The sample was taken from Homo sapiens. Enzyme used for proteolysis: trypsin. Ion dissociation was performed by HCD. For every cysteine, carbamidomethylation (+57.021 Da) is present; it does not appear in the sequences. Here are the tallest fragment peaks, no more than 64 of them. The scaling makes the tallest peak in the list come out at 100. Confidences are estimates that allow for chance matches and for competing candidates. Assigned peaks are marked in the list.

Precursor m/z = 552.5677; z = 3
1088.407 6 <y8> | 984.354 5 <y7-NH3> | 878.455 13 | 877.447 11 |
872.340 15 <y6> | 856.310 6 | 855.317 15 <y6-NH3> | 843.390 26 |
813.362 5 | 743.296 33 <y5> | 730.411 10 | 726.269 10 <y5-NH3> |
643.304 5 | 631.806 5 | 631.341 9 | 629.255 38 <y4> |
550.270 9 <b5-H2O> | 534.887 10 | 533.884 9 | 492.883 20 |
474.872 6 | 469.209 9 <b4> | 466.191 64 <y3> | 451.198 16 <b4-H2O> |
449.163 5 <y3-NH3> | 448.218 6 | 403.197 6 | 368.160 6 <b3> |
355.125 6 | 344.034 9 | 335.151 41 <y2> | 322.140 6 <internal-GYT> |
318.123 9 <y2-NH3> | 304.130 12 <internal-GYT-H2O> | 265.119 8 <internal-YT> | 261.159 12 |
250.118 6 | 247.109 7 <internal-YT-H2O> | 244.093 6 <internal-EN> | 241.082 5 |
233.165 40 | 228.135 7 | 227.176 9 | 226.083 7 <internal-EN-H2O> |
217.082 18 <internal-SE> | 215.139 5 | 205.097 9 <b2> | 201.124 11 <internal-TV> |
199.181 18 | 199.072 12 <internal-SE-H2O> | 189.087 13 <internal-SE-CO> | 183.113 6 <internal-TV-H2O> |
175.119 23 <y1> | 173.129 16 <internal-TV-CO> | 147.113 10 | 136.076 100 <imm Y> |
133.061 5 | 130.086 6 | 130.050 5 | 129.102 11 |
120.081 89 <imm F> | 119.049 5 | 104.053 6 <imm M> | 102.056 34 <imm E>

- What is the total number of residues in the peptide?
  The peptide is 13 residues long.

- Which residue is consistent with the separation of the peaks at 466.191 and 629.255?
  The match is tyrosine (Y): gap 163.064, residue mass 163.063.

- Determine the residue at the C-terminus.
  R, that is, arginine.

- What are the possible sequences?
  FGYTVSEENYMCR (prob. 0.99)